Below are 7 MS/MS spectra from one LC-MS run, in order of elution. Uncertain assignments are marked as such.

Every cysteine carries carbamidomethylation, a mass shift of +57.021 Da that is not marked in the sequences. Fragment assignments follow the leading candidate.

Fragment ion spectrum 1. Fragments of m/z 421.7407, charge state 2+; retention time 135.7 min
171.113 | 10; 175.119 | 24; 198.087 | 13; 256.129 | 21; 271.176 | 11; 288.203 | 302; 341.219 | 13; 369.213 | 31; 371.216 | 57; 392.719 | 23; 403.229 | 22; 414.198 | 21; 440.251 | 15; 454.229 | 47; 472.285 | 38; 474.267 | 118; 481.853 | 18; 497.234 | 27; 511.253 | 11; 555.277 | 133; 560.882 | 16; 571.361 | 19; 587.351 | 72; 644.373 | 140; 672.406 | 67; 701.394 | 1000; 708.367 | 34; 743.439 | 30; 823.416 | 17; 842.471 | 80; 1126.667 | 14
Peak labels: 175.119 [y1 +R], 288.203 [y2 +L], 474.267 [y4 +GE], 701.394 [y6 +QV], 369.213 [b3 +(+42.01)-VQV], 555.277 [b5 +GE], 271.176 [y2-NH3], 341.219 [a3], 842.471 [precursor], 414.198 [internal QVGE]
Interpretation: (+42.01)-VQVGELR - 55%

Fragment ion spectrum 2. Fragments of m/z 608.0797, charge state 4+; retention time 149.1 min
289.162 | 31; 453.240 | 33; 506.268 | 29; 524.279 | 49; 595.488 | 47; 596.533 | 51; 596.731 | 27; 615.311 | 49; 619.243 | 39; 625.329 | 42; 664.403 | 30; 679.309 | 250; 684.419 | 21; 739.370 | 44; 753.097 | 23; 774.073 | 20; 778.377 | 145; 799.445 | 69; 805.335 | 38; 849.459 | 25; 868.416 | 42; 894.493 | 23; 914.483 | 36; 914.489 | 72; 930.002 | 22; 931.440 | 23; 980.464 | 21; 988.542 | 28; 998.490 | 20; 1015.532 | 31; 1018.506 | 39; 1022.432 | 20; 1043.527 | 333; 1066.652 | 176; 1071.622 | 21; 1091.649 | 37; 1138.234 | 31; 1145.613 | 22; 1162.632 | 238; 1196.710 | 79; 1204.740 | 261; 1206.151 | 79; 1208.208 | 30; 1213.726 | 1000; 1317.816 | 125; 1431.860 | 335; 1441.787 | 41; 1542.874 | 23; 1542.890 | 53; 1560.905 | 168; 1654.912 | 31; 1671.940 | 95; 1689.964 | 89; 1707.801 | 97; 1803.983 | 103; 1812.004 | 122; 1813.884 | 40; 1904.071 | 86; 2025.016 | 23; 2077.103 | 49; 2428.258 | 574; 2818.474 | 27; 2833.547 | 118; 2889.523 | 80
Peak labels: no ion series assigned
Interpretation: no confident match

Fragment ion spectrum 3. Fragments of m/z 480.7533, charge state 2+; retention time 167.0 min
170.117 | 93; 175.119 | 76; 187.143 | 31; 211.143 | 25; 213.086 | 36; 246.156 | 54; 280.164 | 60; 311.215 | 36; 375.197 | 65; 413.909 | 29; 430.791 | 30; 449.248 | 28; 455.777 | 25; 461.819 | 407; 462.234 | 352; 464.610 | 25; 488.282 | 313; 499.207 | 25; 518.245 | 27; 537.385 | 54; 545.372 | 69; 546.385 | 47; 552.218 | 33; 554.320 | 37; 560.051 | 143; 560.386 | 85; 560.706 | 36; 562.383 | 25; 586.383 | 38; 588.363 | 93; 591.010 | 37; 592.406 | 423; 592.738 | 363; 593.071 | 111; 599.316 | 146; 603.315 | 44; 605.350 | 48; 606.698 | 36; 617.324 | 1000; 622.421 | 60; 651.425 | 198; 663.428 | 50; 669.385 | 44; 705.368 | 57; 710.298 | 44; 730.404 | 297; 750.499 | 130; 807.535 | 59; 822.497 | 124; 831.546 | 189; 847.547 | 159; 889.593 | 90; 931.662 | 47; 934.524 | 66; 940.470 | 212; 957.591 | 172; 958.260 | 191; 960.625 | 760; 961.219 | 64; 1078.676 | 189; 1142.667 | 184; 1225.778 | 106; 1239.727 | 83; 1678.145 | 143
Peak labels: 175.119 [y1 +R], 246.156 [y2 +A], 375.197 [y3 +E], 488.282 [y4 +I], 617.324 [y5 +E], 730.404 [y6 +L], 599.316 [y5-H2O], 213.086 [b2-H2O]
Interpretation: (+42.01)-STLEIEAR - 98%

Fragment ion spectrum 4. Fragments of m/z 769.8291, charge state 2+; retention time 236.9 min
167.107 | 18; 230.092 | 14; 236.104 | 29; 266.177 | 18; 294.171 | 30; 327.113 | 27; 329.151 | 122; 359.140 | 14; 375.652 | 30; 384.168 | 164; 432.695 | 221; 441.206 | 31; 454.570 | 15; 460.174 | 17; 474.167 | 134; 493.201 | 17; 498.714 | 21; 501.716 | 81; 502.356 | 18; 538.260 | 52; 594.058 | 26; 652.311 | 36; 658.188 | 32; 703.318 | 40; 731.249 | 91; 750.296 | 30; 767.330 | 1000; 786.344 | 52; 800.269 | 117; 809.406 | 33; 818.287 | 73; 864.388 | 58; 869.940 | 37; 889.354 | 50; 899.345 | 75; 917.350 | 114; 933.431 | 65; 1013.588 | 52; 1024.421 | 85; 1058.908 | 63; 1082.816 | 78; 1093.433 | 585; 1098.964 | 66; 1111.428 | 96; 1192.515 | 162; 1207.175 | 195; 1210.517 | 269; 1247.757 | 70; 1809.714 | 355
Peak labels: no ion series assigned
Interpretation: unidentified

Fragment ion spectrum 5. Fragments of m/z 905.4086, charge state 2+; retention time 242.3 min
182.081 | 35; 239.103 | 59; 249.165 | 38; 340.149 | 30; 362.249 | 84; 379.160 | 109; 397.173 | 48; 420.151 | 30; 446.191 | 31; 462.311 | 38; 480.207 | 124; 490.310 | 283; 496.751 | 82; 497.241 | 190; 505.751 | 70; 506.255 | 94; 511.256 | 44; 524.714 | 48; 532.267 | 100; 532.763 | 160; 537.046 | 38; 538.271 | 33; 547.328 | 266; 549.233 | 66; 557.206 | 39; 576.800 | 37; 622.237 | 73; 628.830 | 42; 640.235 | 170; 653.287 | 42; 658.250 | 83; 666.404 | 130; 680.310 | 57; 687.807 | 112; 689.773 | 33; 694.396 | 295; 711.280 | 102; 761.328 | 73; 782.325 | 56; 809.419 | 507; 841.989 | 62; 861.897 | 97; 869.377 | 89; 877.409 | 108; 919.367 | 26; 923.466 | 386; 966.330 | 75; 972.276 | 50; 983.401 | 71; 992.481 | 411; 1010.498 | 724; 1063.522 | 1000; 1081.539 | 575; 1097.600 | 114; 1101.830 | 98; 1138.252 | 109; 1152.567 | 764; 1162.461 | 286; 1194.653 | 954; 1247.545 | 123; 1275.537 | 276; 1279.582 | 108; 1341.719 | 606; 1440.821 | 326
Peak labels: no ion series assigned
Interpretation: unassigned

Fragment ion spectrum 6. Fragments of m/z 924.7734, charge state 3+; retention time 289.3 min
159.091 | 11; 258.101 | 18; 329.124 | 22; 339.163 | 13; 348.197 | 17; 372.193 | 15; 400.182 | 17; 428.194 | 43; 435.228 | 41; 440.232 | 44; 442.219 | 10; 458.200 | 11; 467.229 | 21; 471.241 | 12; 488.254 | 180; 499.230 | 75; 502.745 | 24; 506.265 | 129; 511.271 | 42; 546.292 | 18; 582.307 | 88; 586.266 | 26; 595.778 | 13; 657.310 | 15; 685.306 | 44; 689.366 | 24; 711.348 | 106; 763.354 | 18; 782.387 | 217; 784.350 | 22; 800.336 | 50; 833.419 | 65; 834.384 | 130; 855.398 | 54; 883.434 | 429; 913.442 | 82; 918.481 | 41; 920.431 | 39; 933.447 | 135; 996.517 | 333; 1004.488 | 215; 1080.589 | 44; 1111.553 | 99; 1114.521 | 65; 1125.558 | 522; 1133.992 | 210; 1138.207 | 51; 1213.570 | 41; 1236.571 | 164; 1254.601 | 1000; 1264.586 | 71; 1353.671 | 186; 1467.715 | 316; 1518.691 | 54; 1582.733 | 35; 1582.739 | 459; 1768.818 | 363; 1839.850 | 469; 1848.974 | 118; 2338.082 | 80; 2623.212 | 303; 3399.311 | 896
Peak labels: no ion series assigned
Interpretation: no confident match

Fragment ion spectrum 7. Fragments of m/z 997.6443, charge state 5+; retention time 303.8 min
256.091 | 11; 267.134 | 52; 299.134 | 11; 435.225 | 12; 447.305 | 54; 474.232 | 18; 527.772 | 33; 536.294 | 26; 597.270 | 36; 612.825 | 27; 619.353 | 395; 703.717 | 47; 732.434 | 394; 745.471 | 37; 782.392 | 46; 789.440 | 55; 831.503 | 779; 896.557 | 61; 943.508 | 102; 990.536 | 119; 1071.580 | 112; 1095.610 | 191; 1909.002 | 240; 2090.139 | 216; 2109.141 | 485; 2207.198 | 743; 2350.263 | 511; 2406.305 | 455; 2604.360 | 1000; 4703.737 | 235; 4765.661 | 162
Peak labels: no ion series assigned
Interpretation: no peptide assigned

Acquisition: Organism(s): Physcomitrium patens. The digesting enzyme was trypsin. Measured on LTQ Orbitrap Velos.